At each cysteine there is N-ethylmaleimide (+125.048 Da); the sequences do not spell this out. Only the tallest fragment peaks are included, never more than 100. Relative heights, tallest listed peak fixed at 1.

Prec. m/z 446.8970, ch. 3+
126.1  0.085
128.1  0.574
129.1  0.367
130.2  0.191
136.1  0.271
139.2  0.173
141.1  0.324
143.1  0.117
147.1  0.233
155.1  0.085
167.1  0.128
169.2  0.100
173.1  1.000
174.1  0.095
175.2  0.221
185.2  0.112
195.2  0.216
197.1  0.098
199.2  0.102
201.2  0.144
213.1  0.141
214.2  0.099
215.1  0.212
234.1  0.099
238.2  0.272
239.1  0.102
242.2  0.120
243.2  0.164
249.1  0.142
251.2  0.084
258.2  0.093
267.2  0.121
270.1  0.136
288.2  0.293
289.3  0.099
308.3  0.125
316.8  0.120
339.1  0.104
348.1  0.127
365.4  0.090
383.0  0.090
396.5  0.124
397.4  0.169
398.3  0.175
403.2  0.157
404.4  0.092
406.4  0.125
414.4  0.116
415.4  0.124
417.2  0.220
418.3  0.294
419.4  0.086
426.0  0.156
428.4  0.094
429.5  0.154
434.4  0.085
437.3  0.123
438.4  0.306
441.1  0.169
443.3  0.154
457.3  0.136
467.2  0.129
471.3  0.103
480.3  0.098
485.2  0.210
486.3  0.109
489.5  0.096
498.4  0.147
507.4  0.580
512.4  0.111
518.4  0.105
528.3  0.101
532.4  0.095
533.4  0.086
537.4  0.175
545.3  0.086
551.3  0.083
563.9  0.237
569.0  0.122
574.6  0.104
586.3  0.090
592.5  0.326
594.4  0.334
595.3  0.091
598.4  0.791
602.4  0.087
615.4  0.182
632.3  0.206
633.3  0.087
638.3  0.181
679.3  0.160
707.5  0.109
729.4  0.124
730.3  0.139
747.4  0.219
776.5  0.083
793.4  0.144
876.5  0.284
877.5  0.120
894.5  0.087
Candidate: [+42.0106]-LGIHEDSQNRK
P(correct): 0.90
Modifications: acetylation on the N-terminus
Formula: C55H91N19O20
Theoretical neutral mass: 1337.6688 Da
Share of listed intensity explained: 23%
Backbone bonds with an ion: 9 of 10
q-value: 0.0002
Neutral mass: 1337.669 Da
Order taken from the database: N9-R10
Peaks accounted for: 128.1 is a1, 147.1 is y1, 185.2 is a2, 195.2 is b2-H2O, 213.1 is b2, 316.8 is y5 2+, 417.2 is y3, 507.4 is y8 2+, 528.3 is y4-NH3, 545.3 is y4, 563.9 is y9 2+, 592.5 is y10 2+, 632.3 is y5, 633.3 is y5 isotope, 707.5 is b6, 747.4 is y6, 876.5 is y7, 877.5 is y7 isotope

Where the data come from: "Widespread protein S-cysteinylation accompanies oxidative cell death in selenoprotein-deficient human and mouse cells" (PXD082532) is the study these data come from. Species listed for the study: Homo sapiens and Mus musculus. The study asks whether disrupting selenocysteine metabolism upstream of GPX4 drives oxidative cell death, measuring protein S-cysteinylation. PSTK-knockout human HT-1080 cells and Txnrd1-knockout mouse Pfa1 cells were treated with or without buthionine sulfoximine to deplete glutathione, in the presence of liproxstatin-1, and cysteinylated, NEM-capped and unmodified cysteines were quantified in the same run. Recorded for this sample: extract: in-gel tryptic digest. Proteolysis: trypsin. MS instrument: Orbitrap Fusion Lumos | fragmentation: HCD. Fragment tolerance: 0.5 m/z.